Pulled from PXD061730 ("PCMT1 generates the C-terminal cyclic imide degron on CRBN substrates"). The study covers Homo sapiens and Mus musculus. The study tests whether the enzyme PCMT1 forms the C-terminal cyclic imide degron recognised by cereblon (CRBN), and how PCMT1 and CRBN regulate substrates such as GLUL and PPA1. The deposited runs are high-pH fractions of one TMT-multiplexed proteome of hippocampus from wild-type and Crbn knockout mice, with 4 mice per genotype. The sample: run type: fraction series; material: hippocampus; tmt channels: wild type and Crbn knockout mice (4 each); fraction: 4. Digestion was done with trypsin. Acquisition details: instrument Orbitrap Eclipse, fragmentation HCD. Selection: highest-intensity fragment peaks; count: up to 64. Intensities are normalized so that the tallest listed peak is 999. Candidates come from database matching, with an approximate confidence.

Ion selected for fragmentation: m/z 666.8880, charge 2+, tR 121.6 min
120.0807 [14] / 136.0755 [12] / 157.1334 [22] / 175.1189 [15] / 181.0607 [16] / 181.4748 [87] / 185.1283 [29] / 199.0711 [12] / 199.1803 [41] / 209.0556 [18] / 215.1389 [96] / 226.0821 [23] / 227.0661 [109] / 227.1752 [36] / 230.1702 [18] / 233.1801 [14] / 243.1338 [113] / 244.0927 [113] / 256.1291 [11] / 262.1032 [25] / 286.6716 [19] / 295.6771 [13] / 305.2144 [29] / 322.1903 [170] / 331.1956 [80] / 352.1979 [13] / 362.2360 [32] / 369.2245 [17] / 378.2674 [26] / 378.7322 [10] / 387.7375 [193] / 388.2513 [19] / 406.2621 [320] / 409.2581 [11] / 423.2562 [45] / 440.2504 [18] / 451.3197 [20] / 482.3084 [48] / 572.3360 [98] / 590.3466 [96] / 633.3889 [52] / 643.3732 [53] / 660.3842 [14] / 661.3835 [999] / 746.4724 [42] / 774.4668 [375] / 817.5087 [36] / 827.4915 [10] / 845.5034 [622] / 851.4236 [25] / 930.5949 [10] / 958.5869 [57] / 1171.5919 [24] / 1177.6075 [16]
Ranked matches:
* (tmtpro)-TPSALAILEN, confident
Modifications: a TMTpro tag on the N-terminus; Elemental formula: C53[13C]7H102N12[15N]2O19; Calculated mass: 1331.7621 Da; Mass error: -0.5 ppm; Matched intensity: 75%; Cleavages seen: 7 of 9; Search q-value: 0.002; Measured neutral mass: 1331.761 Da; Termini: one end was not made by the enzyme
Assignments:
internal-AL-CO 157.1334
internal-AL 185.1283
internal-IL-CO 199.1803
internal-LE-CO 215.1389
internal-IL 227.1752
internal-LE 243.1338
y2-H2O 244.0927
internal-PSA 256.1291
y2 262.1032
tag ion 305.2144
a1 378.2674
b1 406.2621
internal-PSALA 440.2504
b3-H2O 572.3360
b3 590.3466
a4 633.3889
b4-H2O 643.3732
b4 661.3835
a5 746.4724
b5 774.4668
a6 817.5087
b6-H2O 827.4915
b6 845.5034
a7 930.5949
b7 958.5869